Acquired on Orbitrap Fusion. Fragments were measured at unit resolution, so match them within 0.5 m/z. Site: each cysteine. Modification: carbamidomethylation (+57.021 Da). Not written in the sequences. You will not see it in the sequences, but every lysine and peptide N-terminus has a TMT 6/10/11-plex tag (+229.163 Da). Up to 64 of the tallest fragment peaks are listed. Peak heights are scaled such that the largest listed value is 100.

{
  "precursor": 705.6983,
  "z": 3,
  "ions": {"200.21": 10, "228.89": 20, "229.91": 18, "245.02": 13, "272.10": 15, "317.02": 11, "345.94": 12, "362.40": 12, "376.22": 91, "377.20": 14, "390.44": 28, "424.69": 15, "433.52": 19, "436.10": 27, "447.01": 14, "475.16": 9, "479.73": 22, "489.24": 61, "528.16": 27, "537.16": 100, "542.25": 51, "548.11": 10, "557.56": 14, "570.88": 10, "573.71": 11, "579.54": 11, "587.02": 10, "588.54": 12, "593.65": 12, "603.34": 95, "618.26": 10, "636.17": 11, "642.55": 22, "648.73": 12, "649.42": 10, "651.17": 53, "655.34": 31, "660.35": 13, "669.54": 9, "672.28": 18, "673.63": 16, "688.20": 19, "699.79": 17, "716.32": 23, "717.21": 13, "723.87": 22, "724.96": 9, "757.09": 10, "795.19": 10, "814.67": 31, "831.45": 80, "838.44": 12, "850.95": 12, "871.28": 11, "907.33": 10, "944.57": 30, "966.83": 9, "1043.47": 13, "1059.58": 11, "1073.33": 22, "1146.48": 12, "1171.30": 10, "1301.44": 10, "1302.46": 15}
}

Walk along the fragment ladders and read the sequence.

For the precursor at m/z 705.6983 in charge state 3+, the neutral mass is 2114.073 Da.

y series from the C-terminal end, starting value H2O + H+ (19.018):
y1 376.22: +357.20 = K(+229.16)
y2 489.24: +113.02 = L/I
y3 603.34: +114.10 = N
y4 716.32: +112.98 = L/I
y5 831.45: +115.13 = D
y6 944.57: +113.12 = L/I
y7 1059.58: +115.01 = D
y8 1146.48: +86.90 = S
Going from the last y ion to the whole peptide (MH+): 968.60 = an unresolved gap

In the b series, reading runs from the N-terminus and begins at a proton (1.007):
b1 317.02: +316.01 = S with the terminal +229.16
b3 542.25: +225.23 = a gap, perhaps P + Q
b4 655.34: +113.09 = L/I

b 655.34 plus y 1146.48 differs from the neutral mass plus two protons by 314.27 = a gap, perhaps Q + W

These steps get as far as S<gap 225.23>L<gap 314.27>SDLDLNLK, leaving the gaps open. Each L may be isoleucine.

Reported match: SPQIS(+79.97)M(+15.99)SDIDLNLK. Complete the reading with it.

The gap of 225.23 is PQ, calculated 225.111.
The gap of 314.27 is S(+79.97)M(+15.99), calculated 314.034.
Total: 2114.074 Da calculated, 2114.073 Da from the precursor.

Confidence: high
Marked peaks:
376.22 → y1
489.24 → y2
603.34 → y3
716.32 → y4
831.45 → y5
944.57 → y6
1059.58 → y7
1146.48 → y8
573.71 → y8^2+
317.02 → b1
542.25 → b3
655.34 → b4
757.09 → b11^2+
850.95 → y13-98^2+
479.73 → b7-98^2+
537.16 → b8-98^2+
651.17 → b10-98^2+
699.79 → prec-18^3+
377.20 → y1 M+1
717.21 → y4 M+1